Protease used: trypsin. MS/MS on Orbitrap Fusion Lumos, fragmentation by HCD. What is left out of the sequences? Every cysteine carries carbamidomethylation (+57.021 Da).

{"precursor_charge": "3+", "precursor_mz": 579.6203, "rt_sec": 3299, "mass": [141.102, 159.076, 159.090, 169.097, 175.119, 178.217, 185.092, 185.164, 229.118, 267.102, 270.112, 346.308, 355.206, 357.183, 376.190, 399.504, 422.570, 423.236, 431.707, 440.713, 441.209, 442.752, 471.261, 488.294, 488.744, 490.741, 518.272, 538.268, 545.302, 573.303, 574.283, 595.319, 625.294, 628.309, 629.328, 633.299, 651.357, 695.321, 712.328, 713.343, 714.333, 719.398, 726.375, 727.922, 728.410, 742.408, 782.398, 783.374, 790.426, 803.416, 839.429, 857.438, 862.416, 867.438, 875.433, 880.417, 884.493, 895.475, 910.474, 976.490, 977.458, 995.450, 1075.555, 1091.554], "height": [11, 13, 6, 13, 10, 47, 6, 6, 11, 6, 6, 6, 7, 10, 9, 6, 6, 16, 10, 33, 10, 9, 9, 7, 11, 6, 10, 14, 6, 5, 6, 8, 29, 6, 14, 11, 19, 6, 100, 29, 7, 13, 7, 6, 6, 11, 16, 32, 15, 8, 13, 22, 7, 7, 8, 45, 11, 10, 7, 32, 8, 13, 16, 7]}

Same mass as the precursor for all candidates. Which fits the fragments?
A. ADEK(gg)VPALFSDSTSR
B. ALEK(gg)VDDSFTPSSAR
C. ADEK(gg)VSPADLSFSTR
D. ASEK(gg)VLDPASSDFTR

D (ASEK(gg)VLDPASSDFTR).

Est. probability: 0.99
Matched peaks: PA-CO internal (141.102); b2 (159.076); PA internal (169.097); y1 (175.119); LD internal (229.118); b3-H2O (270.112); y3 (423.236); y8-H2O++ (431.707); y8++ (440.713); y4 (538.268); y5 (625.294); b5 (629.328); y6 (712.328); b6 (742.408); b7-H2O (839.429); b7 (857.438); y8 (880.417); y9 (995.450)